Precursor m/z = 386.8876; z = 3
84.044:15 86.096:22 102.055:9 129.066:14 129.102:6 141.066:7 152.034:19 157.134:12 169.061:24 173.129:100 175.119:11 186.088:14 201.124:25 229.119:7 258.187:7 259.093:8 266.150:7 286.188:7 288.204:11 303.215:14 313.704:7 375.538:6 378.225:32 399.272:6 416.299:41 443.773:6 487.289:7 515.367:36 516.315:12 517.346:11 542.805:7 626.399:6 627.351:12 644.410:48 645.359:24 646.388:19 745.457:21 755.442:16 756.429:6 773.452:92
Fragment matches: 303.215: y2 +RK, 416.299: y3 +L, 515.367: y4 +V, 258.187: y4++, 644.410: y5 +E, 773.452: y6 +E, 443.773: y7++ +I, 487.289: y8++ +S, 186.088: b2 +GQ, 129.102: y1-H2O, 286.188: y2-NH3, 399.272: y3-NH3, 626.399: y5-H2O, 313.704: y5-H2O++, 755.442: y6-H2O, 756.429: y6-NH3, 378.225: y6-H2O++, 542.805: y9-NH3++, 169.061: b2-NH3, 173.129: SI-CO internal, 201.124: SI internal, 229.119: EV internal, 259.093: EE internal, 84.044: immonium E-H2O, 86.096: immonium L/I, 102.055: immonium E
Putative peptide: GQSIEEVLRK
Chance of being right: 0.99
Close rivals: nothing close
Modifications: none; Calculated monoisotopic mass: 1157.6404 Da; Precursor error: +0.5 ppm; Matched intensity: 75%; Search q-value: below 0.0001; Residues whose order the peaks leave open: G1-Q2, R9-K10

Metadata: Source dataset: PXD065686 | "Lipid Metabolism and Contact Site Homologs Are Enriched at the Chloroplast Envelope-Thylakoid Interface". Species sampled: Lathyrus oleraceus. Conditions of this sample: material: chloroplast membrane fraction; extract: sucrose gradient membrane fraction, in-gel tryptic digest. The digest was prepared with trypsin. Note that the instrument was Orbitrap Eclipse.